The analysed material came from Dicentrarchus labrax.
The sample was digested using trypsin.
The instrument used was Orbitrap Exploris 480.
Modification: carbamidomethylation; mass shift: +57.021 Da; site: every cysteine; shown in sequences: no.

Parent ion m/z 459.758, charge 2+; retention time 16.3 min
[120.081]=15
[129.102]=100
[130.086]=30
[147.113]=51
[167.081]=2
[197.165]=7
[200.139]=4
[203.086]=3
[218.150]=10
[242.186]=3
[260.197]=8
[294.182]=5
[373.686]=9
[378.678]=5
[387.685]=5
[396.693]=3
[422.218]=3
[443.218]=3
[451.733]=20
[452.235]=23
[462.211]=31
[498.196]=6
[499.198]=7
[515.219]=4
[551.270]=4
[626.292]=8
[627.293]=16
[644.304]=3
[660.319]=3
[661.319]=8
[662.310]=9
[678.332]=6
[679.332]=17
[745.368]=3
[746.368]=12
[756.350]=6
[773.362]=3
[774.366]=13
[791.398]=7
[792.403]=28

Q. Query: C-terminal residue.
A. K, that is, lysine.

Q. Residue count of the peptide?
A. It contains 7 residues.

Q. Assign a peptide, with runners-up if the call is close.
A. KIQECIK 95%

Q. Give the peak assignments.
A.
129.102 y1-H2O
130.086 y1-NH3
147.113 y1
242.186 b2
260.197 y2

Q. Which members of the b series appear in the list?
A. b2.

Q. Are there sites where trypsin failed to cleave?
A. Yes; the enzyme missed 1, after K1.

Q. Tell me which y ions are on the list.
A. y1 and y2.

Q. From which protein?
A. Complement component C9 (A0A8C4F532), residues 428 to 434.